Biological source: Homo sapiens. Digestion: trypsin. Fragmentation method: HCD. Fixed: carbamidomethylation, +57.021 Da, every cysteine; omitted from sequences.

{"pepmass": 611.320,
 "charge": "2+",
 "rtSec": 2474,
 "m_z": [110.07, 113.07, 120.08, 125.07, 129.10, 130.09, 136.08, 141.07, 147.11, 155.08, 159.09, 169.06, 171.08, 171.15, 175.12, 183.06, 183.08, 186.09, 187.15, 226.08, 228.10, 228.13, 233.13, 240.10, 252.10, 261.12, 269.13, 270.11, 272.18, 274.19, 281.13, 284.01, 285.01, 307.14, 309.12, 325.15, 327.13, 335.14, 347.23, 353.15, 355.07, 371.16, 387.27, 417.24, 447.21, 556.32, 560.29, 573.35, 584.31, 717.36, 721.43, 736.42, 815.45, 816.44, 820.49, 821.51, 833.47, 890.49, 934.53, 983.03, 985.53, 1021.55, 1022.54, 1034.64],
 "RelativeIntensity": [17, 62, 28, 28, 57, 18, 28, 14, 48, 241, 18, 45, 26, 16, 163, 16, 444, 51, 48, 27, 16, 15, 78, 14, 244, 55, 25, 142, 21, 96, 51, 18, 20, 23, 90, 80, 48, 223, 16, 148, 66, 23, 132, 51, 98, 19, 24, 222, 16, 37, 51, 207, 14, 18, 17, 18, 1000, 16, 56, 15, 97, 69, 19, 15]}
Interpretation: [Acetyl]-TGSTPYWIVR
Certainty: 0.99
Also possible: none
Modified residues: acetylation on the N-terminus; Calculated mass: 1220.6190 Da; Neutral mass: 1220.625 Da; Residues the ladder does not order: T1-G2, S3-T4
Peak labels:
ion	m/z
imm. Y	136.08
imm. W	159.09
y1+	175.12
b2-H2O+	183.08
int PY-CO	233.13
int PY	261.12
b3-H2O+	270.11
y2+	274.19
b4-H2O+	371.16
y3+	387.27
y6++	417.24
int PYW	447.21
y4+	573.35
y5+	736.42
y6-NH3+	816.44
y6+	833.47
y8+	1021.55